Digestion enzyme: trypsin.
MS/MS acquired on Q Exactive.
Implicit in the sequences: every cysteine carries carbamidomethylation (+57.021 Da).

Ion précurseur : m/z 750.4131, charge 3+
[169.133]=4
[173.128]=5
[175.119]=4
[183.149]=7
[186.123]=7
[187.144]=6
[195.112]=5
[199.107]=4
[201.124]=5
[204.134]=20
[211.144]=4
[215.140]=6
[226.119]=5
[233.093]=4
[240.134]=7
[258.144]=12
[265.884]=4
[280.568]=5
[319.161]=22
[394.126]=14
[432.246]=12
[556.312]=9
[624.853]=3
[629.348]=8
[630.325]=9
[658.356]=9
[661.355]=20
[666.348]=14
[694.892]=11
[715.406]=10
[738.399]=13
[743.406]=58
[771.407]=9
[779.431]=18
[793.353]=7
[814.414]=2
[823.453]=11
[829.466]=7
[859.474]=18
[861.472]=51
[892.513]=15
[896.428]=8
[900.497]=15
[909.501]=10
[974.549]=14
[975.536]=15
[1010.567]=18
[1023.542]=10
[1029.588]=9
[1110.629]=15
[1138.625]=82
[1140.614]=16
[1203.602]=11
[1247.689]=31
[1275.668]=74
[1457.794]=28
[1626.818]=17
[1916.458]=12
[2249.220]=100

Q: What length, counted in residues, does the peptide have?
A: It has 22 residues.

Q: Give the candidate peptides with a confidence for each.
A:
1) STDRLGLPIGQHISIGATIDGK: 99%

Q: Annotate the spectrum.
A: 173.128 IS-28 internal, 183.149 LP-28 internal, 186.123 y_2-18, 187.144 TI-28 internal, 201.124 IS internal, 204.134 y_2, 211.144 LP internal, 215.140 TI internal, 258.144 y_5-18^2, 319.161 y_3, 432.246 y_4, 556.312 y_11^2, 629.348 b_12-18^2, 630.325 b_6, 661.355 y_7, 694.892 b_13^2, 715.406 a_7, 738.399 b_14^2, 743.406 b_7, 823.453 b_16^2, 861.472 y_9, 900.497 b_18-18^2, 909.501 b_18^2, 974.549 y_10, 1010.567 b_10, 1023.542 b_20^2, 1110.629 a_11, 1138.625 b_11, 1247.689 a_12, 1275.668 b_12, 1457.794 b_14-18, 2249.220 p

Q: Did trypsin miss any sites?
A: Cleavage did not occur after R4; the total is 1.